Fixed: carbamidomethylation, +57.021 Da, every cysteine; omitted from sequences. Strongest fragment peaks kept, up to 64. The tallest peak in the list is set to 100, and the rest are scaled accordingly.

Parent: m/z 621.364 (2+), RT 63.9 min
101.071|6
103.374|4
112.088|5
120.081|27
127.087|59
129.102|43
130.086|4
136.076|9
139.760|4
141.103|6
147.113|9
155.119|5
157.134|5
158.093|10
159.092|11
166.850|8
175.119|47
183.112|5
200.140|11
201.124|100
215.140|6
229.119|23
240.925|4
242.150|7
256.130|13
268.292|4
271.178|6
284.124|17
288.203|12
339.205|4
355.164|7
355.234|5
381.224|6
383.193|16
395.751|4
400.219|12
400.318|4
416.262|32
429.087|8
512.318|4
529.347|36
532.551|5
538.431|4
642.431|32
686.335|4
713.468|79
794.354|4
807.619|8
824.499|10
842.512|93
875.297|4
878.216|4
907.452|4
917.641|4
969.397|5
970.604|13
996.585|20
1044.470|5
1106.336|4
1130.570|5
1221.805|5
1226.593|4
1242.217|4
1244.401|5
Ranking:
* (carb)-DLKEALIQLR - confident
Mods: carbamylation on the N-terminus
Calculated mass: 1240.7139 Da
Observed mass: 1240.713 Da
Stretches of unproven order: D1-L2
Annotated peaks: 101.07: Q immonium | 112.09: R-NH3 immonium | 158.09: y1-NH3 | 175.12: y1 | 242.15: int. IQ | 271.18: y2-NH3 | 288.20: y2 | 355.23: int. LIQ | 383.19: b3-NH3 | 400.22: b3 | 416.26: y3 | 512.32: y4-NH3 | 529.35: y4 | 642.43: y5 | 713.47: y6 | 824.50: y7-H2O | 842.51: y7 | 970.60: y8

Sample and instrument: The material is from Homo sapiens. Conditions of this sample: clinical group: histologically normal; time: adult; material: monocytes; extract: SDS-PAGE gel protein fractionation; method: gel fractionation, LTQ Orbitrap Velos; fraction: 07. Protein digestion was performed with trypsin. The fragments were produced by HCD.